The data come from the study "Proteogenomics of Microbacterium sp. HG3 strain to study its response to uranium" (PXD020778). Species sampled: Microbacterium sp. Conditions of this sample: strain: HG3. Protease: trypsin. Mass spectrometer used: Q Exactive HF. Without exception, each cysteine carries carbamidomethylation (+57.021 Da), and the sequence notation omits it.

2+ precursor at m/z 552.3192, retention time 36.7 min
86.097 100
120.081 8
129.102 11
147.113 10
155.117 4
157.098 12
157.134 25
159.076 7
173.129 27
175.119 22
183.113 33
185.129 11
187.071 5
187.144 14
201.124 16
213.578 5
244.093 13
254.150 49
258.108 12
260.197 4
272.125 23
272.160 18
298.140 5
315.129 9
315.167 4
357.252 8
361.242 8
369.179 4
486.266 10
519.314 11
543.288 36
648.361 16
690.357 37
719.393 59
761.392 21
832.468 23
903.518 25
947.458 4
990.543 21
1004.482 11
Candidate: LSAIAESATLK (prob. 99%)
Theoretical neutral mass: 1102.6234 Da
Bond coverage: 9 of 10
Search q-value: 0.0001
Measured neutral mass: 1102.624 Da
Residues whose order the peaks leave open: S7-A8
Assignments: 147.113 y1, 260.197 y2, 361.242 y3, 519.314 y5, 648.361 y6, 719.393 y7, 832.468 y8, 903.518 y9, 990.543 y10, 201.124 b2, 272.160 b3, 129.102 y1-H2O, 183.113 b2-H2O, 254.150 b3-H2O, 173.129 a2, 157.134 internal AI-CO, 159.076 internal SA, 185.129 internal AI, 86.097 L/I immonium
Further peaks fit a co-eluting peptide: VGDAAFGPVDR [z=2] - 157.098 b2, 175.119 y1, 272.125 b3, 486.266 y4, 543.288 y5, 690.357 y6, 761.392 y7, 947.458 y9, 1004.482 y10